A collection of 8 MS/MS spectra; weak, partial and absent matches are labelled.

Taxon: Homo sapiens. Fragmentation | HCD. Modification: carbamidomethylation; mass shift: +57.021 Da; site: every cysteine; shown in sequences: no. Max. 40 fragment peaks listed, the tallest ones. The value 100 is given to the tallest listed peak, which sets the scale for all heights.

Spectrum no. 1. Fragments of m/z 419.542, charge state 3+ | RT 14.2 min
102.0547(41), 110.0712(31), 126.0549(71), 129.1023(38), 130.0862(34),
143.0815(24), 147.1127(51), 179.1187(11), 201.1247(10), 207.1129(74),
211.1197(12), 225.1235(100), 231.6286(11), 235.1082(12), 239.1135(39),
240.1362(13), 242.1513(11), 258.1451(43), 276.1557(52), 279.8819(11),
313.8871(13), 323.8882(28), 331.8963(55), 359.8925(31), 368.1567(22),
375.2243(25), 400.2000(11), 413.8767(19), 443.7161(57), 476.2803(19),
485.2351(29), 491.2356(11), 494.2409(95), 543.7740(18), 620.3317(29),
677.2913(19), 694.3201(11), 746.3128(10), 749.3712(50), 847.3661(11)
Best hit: [Acetyl]-QVTHEGSTVEK
Certainty: 99%
Monoisotopic mass: 1255.6044 Da
Order taken from the database: none
Fragment assignments:
ion	m/z
imm E	102.0547
imm H	110.0712
y1-H2O+	129.1023
y1-NH3+	130.0862
a1+	143.0815
y1+	147.1127
int. VT	201.1247
int. TH-CO	211.1197
int. TH	239.1135
a2+	242.1513
y2-H2O+	258.1451
y2+	276.1557
int. THE	368.1567
y3+	375.2243
y8++	443.7161
y4+	476.2803
y9-H2O++	485.2351
b9++	491.2356
y9++	494.2409
y10++	543.7740
y6+	620.3317
b6-NH3+	677.2913
b6+	694.3201
y7+	749.3712

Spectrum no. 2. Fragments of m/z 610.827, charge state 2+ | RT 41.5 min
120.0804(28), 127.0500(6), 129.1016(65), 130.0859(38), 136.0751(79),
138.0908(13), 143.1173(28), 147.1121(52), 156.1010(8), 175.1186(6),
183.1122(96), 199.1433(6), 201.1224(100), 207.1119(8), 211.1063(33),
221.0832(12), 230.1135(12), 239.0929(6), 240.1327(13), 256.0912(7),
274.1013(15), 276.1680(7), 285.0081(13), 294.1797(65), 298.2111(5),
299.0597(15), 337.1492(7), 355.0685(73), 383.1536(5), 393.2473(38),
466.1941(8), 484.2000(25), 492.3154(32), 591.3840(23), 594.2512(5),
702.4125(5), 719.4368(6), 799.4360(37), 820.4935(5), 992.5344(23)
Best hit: EVGDTQVVVFK
Certainty: 99%
Monoisotopic mass: 1219.6449 Da
From protein: T-complex protein 1 subunit theta (CCT8, P50990)
Order taken from the database: E1-V2, G3-D4
Fragment assignments:
ion	m/z
imm F	120.0804
y1-H2O+	129.1016
y1-NH3+	130.0859
y1+	147.1121
int. VV	199.1433
a2+	201.1224
b2-H2O+	211.1063
int. TQ	230.1135
int. GDT-H2O	256.0912
int. GDT	274.1013
y2-H2O+	276.1680
y2+	294.1797
int. VVV	298.2111
b4-H2O+	383.1536
y3+	393.2473
b5-H2O+	484.2000
y4+	492.3154
y5+	591.3840
y6-NH3+	702.4125
y6+	719.4368
y7+	820.4935
y9+	992.5344

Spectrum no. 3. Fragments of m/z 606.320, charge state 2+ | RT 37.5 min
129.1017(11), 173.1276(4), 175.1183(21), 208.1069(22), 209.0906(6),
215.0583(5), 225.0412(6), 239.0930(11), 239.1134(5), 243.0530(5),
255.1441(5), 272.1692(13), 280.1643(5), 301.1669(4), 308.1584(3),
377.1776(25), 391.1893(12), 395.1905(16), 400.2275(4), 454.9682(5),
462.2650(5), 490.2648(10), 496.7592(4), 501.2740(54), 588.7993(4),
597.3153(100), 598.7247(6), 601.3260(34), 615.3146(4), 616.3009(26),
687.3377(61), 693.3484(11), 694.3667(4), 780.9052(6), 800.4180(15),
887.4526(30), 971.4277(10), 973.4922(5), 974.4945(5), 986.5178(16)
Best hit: QPVSLAN[Deamidated]TQPR
Certainty: 99%
Monoisotopic mass: 1210.6306 Da
From protein: Zyxin (ZYX, Q15942)
Order taken from the database: Q1-P2
Fragment assignments:
ion	m/z
y1+	175.1183
b2-H2O+	208.1069
b2-NH3+	209.0906
y2-NH3+	255.1441
y2+	272.1692
b3-NH3+	308.1584
b4-NH3+	395.1905
y3+	400.2275
y4+	501.2740
prec-H2O++	597.3153
y5+	616.3009
y6+	687.3377
b7-H2O+	693.3484
y7+	800.4180
y8+	887.4526
y9+	986.5178

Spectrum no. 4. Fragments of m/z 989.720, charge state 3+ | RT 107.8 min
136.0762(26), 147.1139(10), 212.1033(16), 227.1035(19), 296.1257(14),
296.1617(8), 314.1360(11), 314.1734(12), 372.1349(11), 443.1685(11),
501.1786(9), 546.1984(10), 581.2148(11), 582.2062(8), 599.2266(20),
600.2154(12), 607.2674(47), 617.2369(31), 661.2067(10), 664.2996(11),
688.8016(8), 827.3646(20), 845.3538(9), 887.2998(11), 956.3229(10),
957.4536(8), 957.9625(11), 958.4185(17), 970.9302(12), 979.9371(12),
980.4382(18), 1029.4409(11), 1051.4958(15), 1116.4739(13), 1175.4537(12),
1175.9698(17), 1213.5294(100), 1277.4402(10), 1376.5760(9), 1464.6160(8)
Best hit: SSPNCAPECNCPESYPSAMYCDELK picked at isotope +1
Certainty: 75%
Other contenders: SSPNCAPECN[Deamidated]CPESYPSAMYCDELK 15%
The extra dalton could be deamidation or an isotope peak.
From protein: Lumican (LUM, P51884)
Fragment assignments, assuming the first:
ion	m/z
imm Y	136.0762
y1+	147.1139
int. PN	212.1033
int. PE	227.1035
int. PES-H2O	296.1257
int. PES	314.1360
int. PNC	372.1349
int. PECN	501.1786
b5+	546.1984
b6-H2O+	599.2266
b6-NH3+	600.2154
y10++	607.2674
b6+	617.2369
int. PECNC	661.2067
y5+	664.2996
y11++	688.8016
y6+	827.3646
y8+	1029.4409
y9+	1116.4739
y19++	1175.4537
y10+	1213.5294
b11+	1277.4402

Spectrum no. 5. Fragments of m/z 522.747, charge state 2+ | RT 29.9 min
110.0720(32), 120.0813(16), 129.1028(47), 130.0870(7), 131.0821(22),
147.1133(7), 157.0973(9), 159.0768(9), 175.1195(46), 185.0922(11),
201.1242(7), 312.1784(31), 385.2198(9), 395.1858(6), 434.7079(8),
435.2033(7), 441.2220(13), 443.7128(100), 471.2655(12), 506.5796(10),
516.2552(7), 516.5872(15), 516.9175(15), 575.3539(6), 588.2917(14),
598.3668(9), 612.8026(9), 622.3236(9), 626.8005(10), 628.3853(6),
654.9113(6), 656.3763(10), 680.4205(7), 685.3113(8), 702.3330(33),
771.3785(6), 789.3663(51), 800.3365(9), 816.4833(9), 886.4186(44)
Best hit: SAPSNFEHR
Certainty: 99%
Monoisotopic mass: 1043.4785 Da
From protein: Serine/threonine-protein kinase PAK 4 (PAK4, O96013)
Order taken from the database: S1-A2
Fragment assignments:
ion	m/z
imm H	110.0720
imm F	120.0813
a2+	131.0821
int. PS-CO	157.0973
b2+	159.0768
y1+	175.1195
int. PS	185.0922
y2+	312.1784
y6++	395.1858
y7-H2O++	434.7079
y7-NH3++	435.2033
y3+	441.2220
y7++	443.7128
y4+	588.2917
y5-NH3+	685.3113
y5+	702.3330
y6+	789.3663
y7+	886.4186

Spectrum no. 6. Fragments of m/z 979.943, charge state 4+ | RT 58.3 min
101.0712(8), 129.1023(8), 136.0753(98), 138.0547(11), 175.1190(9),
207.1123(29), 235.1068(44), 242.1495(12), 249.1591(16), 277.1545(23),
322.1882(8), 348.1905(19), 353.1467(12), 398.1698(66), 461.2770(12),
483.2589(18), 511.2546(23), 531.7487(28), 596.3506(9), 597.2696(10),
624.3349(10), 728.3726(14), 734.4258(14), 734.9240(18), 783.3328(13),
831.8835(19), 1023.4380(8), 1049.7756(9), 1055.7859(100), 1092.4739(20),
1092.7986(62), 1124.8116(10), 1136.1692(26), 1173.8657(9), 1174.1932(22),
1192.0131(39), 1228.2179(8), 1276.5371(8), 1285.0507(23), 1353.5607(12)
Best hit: YAYLLQPSQFHGEPCNFSDKEVEDCVTNRPCR
Certainty: 90%
Monoisotopic mass: 3915.7403 Da
Order taken from the database: Y1-A2, S8-F10, G12-E13, P14-D19, K20-D24, C25-C31
Fragment assignments:
ion	m/z
imm Q	101.0712
imm Y	136.0753
y1+	175.1190
a2+	207.1123
b2+	235.1068
int. LQ	242.1495
int. YL-CO	249.1591
int. YL	277.1545
int. AYL	348.1905
b3+	398.1698
int. AYLL	461.2770
a4+	483.2589
b4+	511.2546
y8++	531.7487
b5+	624.3349
y13++	831.8835
y25+++	1023.4380
y26+++	1055.7859
y28+++	1136.1692
y29+++	1173.8657
y29+++ iso1	1174.1932
y19++	1192.0131
y30+++	1228.2179
y21-NH3++	1276.5371
y21++	1285.0507
y22++	1353.5607

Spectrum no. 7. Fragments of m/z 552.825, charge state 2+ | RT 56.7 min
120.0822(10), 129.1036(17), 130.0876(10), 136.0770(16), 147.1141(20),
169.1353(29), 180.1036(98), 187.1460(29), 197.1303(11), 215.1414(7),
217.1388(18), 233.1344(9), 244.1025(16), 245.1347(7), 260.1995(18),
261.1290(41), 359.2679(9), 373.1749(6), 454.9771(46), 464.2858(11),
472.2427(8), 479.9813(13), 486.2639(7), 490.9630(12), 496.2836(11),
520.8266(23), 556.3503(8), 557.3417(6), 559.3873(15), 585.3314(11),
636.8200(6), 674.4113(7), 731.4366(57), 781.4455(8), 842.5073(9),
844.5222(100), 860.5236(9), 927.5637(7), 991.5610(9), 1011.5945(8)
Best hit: LM[Oxidation]LGDSLVLK
Certainty: 99%
Monoisotopic mass: 1103.6260 Da
From protein: Protein O-glucosyltransferase 3 (POGLUT3, Q7Z4H8)
Order taken from the database: S6-L7
Fragment assignments:
ion	m/z
y1-H2O+	129.1036
y1-NH3+	130.0876
y1+	147.1141
b2-CH4SO+	197.1303
a2+	233.1344
y2+	260.1995
b2+	261.1290
y3+	359.2679
int. LGDS	373.1749
y9-CH4SO++	464.2858
y9++	496.2836
prec-CH4SO++	520.8266
y5+	559.3873
y6+	674.4113
y7+	731.4366
y8+	844.5222
y9-CH4SO+	927.5637
y9+	991.5610

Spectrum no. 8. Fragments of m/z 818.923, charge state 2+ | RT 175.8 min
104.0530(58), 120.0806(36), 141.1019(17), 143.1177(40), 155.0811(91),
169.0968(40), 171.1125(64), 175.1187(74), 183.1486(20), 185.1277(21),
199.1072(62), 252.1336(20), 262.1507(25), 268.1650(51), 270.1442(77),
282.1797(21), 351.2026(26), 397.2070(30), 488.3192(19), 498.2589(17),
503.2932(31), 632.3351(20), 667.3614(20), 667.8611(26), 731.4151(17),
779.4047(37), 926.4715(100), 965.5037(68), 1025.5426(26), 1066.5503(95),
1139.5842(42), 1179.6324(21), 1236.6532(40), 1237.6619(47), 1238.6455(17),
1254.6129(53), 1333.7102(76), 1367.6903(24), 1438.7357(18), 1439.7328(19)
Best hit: TPALDNVFFESLQR
Certainty: 99%
Monoisotopic mass: 1635.8257 Da
From protein: Protein PML (PML, P29590)
Order taken from the database: T1-P2, S11-Q13
Fragment assignments:
ion	m/z
imm F	120.0806
int. PA-CO	141.1019
int. PA	169.0968
a2+	171.1125
y1+	175.1187
int. AL	185.1277
b2+	199.1072
b3-H2O+	252.1336
b3+	270.1442
int. PAL	282.1797
int. PALD	397.2070
b5+	498.2589
y4+	503.2932
y5+	632.3351
y6+	779.4047
y7+	926.4715
y8+	1025.5426
y9+	1139.5842
y10+	1254.6129
y11+	1367.6903
y12+	1438.7357
y12+ iso1	1439.7328